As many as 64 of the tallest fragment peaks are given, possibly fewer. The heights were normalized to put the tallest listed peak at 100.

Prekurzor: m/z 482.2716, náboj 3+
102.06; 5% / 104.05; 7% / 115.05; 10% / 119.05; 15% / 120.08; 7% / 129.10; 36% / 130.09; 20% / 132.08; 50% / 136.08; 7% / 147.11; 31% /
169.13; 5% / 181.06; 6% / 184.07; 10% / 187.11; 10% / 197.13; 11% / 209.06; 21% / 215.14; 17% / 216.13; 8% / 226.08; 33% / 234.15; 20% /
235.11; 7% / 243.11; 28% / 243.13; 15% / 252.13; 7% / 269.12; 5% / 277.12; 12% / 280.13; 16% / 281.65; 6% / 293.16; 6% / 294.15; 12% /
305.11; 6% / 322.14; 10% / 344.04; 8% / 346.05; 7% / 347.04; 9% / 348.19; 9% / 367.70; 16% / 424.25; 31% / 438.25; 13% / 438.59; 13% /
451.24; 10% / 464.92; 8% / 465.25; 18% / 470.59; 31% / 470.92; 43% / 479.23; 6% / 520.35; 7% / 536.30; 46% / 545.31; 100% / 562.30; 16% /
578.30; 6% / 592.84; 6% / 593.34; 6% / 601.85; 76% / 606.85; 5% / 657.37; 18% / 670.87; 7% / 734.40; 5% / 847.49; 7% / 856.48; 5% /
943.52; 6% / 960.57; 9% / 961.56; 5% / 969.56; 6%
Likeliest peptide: NQLELLRVMNSK - 99%
Modifications: none; Calculated monoisotopic mass: 1443.7868 Da; Error: +4.3 ppm; Explained intensity: 54%; Cleavages seen: 10 of 11; Source protein: Ribosome biogenesis regulatory protein homolog (RRS1, Q15050); Precursor neutral mass: 1443.793 Da
Explained peaks:
102.06; 5% [immonium E] / 104.05; 7% [immonium M] / 115.05; 10% [n/a] / 119.05; 15% [n/a] / 120.08; 7% [n/a] / 129.10; 36% [y1-H2O] / 130.09; 20% [y1-NH3] / 132.08; 50% [n/a] / 136.08; 7% [n/a] / 147.11; 31% [y1] /
169.13; 5% [n/a] / 181.06; 6% [n/a] / 184.07; 10% [n/a] / 187.11; 10% [n/a] / 197.13; 11% [n/a] / 209.06; 21% [n/a] / 215.14; 17% [int. LE-CO] / 216.13; 8% [y2-H2O] / 226.08; 33% [b2-NH3] / 234.15; 20% [y2] /
235.11; 7% [n/a] / 243.11; 28% [b2] / 243.13; 15% [int. LE] / 252.13; 7% [n/a] / 269.12; 5% [n/a] / 277.12; 12% [n/a] / 280.13; 16% [n/a] / 281.65; 6% [n/a] / 293.16; 6% [n/a] / 294.15; 12% [n/a] /
305.11; 6% [n/a] / 322.14; 10% [n/a] / 344.04; 8% [n/a] / 346.05; 7% [n/a] / 347.04; 9% [n/a] / 348.19; 9% [y3] / 367.70; 16% [y6++] / 424.25; 31% [y7++] / 438.25; 13% [n/a] / 438.59; 13% [n/a] /
451.24; 10% [n/a] / 464.92; 8% [n/a] / 465.25; 18% [n/a] / 470.59; 31% [n/a] / 470.92; 43% [n/a] / 479.23; 6% [y4] / 520.35; 7% [n/a] / 536.30; 46% [y9-H2O++] / 545.31; 100% [y9++] / 562.30; 16% [n/a] /
578.30; 6% [y5] / 592.84; 6% [n/a] / 593.34; 6% [y10-NH3++] / 601.85; 76% [y10++] / 606.85; 5% [n/a] / 657.37; 18% [y11-NH3++] / 670.87; 7% [n/a] / 734.40; 5% [y6] / 847.49; 7% [y7] / 856.48; 5% [n/a] /
943.52; 6% [n/a] / 960.57; 9% [y8] / 961.56; 5% [n/a] / 969.56; 6% [n/a]

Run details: The analysed material came from Homo sapiens. The sample: material: colorectal tissue, microdissected cells (FFPE); clinical group: cancer. The proteins were cleaved with trypsin. Precursors were fragmented using HCD.